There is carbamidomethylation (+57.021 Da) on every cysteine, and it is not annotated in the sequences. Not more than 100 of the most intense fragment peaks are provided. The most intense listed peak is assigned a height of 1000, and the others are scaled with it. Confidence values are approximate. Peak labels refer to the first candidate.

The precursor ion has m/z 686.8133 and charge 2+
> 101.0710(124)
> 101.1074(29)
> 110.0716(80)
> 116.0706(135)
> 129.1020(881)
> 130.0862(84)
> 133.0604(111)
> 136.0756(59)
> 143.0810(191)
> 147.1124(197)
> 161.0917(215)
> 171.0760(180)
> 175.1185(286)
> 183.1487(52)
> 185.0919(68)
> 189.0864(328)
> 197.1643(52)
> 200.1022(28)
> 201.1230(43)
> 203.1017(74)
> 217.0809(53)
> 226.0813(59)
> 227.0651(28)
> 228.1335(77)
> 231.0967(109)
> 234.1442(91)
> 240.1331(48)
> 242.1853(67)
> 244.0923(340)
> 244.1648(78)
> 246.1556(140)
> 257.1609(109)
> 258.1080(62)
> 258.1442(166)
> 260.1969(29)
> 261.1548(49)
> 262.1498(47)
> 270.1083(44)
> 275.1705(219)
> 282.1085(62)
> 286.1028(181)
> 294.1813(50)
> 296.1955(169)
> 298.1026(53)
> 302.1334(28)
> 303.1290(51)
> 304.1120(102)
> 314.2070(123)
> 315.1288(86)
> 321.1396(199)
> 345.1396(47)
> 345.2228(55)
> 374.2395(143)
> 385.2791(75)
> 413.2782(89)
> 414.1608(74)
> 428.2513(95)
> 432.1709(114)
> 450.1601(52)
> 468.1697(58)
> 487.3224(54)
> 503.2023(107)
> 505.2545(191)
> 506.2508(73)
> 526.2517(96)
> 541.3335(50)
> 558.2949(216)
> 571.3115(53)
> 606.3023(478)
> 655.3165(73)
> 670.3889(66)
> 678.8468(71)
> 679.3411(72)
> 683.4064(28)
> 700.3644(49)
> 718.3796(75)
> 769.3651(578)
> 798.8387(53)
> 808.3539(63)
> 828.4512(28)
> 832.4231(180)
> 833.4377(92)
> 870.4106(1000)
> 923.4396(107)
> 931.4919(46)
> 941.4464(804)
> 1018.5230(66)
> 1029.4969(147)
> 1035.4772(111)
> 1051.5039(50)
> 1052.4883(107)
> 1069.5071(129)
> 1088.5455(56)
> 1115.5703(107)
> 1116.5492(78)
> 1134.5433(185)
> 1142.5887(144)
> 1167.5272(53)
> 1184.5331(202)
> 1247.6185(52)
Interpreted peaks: 101.0710 = imm(Q), 136.0756 = imm(Y), 161.0917 = a2, 171.0760 = b2-H2O, 175.1185 = y1, 189.0864 = b2, 200.1022 = internal QA, 217.0809 = internal TD, 244.0923 = internal DQ, 246.1556 = y2, 286.1028 = b3-H2O, 304.1120 = b3, 315.1288 = internal DQA, 345.1396 = internal TDQ, 345.2228 = y3, 414.1608 = b4-H2O, 432.1709 = b4, 505.2545 = y4, 526.2517 = y9-H2O^2, 606.3023 = y5, 769.3651 = y6, 870.4106 = y7, 923.4396 = y8-H2O, 941.4464 = y8, 1051.5039 = y9-H2O, 1052.4883 = y9-NH3, 1069.5071 = y9, 1184.5331 = y10
Sequence: STDQATYTCVAR - 99%
PTMs: only the fixed ones | Elemental formula: C55H89N17O22S | Calculated mass: 1371.6089 Da | Explained intensity: 47% | Cleavages seen: 10 of 11 | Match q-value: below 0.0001 | Neutral mass: 1371.612 Da | Order taken from the database: S1-T2

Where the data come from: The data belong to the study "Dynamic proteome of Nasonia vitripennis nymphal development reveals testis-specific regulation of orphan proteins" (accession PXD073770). The sample was prepared from Nasonia vitripennis. The digest was prepared with trypsin. The data come from Q Exactive HF.